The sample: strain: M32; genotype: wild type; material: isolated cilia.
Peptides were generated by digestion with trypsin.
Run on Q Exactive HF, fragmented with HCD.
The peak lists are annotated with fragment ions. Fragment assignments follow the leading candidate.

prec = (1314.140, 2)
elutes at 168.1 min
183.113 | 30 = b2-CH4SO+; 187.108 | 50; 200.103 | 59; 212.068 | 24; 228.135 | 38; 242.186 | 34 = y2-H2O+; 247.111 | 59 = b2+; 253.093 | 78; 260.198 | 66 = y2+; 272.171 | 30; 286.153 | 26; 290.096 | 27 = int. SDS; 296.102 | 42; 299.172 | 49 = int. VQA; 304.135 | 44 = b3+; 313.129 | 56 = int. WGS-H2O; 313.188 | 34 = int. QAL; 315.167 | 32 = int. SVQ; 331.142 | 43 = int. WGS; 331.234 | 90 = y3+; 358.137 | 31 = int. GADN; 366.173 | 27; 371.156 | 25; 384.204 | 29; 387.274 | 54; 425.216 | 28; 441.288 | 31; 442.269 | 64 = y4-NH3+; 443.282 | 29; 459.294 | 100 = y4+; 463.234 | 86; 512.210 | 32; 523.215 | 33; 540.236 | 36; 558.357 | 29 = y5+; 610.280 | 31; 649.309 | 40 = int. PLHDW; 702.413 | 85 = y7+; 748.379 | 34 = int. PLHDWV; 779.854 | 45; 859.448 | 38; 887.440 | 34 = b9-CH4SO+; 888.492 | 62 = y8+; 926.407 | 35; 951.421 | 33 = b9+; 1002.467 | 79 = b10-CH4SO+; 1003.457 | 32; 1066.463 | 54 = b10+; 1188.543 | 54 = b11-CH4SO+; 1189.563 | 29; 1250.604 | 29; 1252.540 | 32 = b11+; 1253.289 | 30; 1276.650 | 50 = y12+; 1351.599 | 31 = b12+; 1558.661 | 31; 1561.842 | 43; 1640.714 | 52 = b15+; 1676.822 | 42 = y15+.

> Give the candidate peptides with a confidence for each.
1. VM[Oxidation]GADNPLHDWVSDSVWGSVQALK [99%]

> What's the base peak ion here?
The ion observed at m/z 459.294 is y4+. It represents the last 4 residues (QALK), charge 1+.

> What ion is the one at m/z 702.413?
Peak m/z 702.413 -> y7+: the last 7 residues (GSVQALK), charge 1+.